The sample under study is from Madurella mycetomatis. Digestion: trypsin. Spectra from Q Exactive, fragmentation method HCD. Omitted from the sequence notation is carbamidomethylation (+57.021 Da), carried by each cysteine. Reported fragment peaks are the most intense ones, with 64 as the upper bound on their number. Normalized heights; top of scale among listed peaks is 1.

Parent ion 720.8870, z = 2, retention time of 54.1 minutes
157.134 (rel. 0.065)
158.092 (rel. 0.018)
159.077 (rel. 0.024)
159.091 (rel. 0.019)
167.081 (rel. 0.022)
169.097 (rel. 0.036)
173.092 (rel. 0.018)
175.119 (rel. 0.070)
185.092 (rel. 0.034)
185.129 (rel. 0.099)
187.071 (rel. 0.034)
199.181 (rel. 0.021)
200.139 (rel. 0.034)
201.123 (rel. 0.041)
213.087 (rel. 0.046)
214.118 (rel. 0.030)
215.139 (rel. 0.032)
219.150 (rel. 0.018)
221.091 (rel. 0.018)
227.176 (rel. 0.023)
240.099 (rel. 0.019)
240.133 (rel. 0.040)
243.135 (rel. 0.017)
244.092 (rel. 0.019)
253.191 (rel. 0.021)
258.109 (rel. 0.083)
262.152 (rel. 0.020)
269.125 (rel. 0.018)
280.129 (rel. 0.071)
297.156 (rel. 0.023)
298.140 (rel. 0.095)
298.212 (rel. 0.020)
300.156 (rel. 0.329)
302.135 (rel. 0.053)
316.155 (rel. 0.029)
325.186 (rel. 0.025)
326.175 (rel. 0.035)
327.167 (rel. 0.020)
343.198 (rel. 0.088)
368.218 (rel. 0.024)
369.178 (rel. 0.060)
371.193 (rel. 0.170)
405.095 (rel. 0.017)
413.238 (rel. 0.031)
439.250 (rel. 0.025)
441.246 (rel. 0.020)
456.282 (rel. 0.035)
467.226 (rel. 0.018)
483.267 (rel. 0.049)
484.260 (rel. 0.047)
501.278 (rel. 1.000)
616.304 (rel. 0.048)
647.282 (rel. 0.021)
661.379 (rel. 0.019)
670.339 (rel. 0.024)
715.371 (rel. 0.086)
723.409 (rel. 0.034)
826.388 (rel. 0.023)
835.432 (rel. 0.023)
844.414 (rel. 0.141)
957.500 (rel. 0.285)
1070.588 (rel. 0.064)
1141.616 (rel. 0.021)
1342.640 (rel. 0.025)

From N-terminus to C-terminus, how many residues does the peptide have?
14 amino acid residues.

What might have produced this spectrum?
LADAILEVDPAASR (confidence 99%)

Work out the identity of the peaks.
175.119,y1
262.152,y2
501.278,y5
616.304,y6
715.371,y7
844.414,y8
957.500,y9
1070.588,y10
1141.616,y11
185.129,b2
300.156,b3
371.193,b4
158.092,y1-NH3
483.267,y5-H2O
157.134,a2
343.198,a4
159.077,int(AS)
169.097,int(PA)
185.092,int(DP-CO)
187.071,int(AD)
199.181,int(IL-CO)
213.087,int(DP)
215.139,int(LE-CO)
227.176,int(IL)
240.133,int(PAA)
243.135,int(LE)
258.109,int(ADA)
298.212,int(AIL)
327.167,int(PAAS)
413.238,int(DAIL)